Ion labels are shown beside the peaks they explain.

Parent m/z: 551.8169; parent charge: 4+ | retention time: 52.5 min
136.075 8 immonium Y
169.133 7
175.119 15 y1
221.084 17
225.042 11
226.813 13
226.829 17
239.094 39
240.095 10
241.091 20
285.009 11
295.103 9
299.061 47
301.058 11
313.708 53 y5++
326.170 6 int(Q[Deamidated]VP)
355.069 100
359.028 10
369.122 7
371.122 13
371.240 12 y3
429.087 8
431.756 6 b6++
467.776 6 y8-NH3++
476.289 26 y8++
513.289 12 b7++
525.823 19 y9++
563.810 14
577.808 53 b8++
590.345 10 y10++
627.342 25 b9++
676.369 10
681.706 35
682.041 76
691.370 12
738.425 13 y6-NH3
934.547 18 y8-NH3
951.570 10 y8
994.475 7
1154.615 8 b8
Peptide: [TMTpro]-RVGGSTYQ[Deamidated]VPVEVRPVR [0.90]
Formula: C91[13C]7H163N27[15N]2O28
Precursor error: -0.6 ppm
Intensity explained: 37%
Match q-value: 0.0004

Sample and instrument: The protease used was trypsin. Acquisition was done on Orbitrap Fusion Lumos.